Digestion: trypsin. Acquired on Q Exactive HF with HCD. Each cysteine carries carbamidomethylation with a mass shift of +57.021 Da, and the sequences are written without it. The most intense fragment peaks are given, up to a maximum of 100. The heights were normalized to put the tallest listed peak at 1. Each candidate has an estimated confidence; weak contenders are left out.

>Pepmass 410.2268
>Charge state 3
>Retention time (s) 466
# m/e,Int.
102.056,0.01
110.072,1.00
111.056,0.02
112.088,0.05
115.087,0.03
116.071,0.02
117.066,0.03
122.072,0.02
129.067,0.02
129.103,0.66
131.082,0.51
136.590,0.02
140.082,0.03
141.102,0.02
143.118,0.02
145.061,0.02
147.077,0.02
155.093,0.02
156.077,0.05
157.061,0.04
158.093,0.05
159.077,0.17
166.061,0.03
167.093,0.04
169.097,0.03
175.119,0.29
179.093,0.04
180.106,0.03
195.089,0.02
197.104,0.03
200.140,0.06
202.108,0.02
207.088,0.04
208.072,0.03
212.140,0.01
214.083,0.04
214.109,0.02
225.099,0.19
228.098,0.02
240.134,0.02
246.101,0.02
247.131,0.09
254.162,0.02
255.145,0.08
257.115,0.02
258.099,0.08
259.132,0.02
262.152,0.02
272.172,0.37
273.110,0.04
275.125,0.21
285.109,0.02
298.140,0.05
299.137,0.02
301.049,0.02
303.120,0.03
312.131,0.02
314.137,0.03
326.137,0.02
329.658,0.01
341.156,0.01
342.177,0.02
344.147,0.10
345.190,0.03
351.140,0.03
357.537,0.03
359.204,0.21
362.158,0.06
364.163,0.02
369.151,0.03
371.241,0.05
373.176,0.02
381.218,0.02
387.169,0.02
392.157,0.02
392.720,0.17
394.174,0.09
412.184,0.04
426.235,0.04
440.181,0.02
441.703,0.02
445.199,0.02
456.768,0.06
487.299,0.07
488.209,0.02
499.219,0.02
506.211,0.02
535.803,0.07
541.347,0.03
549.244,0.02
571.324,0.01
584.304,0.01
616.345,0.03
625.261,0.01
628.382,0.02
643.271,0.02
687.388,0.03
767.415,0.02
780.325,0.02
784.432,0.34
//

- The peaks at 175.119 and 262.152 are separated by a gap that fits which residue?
  The two peaks differ by 87.033; this matches serine (S), residue mass 87.032.

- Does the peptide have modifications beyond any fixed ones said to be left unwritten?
  No reportable modification.

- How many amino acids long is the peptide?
  Its length is 12 residues.

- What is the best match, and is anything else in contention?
  * SASAKPAEKPSR: very strong

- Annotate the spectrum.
  imm(E) = 102.06, imm(R-NH3) = 112.09, a2+ = 131.08, y1-NH3+ = 158.09, b2+ = 159.08, y1+ = 175.12, y3++ = 180.11, b3-H2O+ = 228.10, y2+ = 262.15, int(PAE) = 298.14, b4-H2O+ = 299.14, y3-NH3+ = 342.18, y10+++ = 357.54, y3+ = 359.20, y11+++ = 381.22, y7++ = 392.72, int(KPAE) = 426.24, y8++ = 456.77, y4+ = 487.30, y10++ = 535.80, y11++ = 571.32, y5+ = 616.35, y7+ = 784.43